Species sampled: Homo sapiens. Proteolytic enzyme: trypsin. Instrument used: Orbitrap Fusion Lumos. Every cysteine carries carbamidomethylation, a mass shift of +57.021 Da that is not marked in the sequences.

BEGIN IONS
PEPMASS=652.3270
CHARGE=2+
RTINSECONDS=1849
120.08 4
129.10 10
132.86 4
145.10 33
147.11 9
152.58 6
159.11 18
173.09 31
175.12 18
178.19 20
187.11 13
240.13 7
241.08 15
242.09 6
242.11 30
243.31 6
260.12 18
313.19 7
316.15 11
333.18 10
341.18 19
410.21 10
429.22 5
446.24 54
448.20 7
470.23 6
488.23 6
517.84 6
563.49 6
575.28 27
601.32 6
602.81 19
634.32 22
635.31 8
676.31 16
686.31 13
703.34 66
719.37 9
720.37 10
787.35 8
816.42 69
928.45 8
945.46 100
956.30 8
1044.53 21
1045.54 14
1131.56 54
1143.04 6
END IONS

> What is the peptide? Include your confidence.
TASVEIQEPSSR - near certain

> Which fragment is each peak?
175.12 y1, 446.24 y4, 575.28 y5, 703.34 y6, 816.42 y7, 945.46 y8, 1044.53 y9, 1131.56 y10, 173.09 b2, 260.12 b3, 488.23 b5, 601.32 b6, 686.31 y6-17, 242.11 b3-18, 341.18 b4-18, 470.23 b5-18, 145.10 a2, 159.11 internal SV-28, 187.11 internal SV, 316.15 internal SVE

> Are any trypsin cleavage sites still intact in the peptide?
No missed cleavages.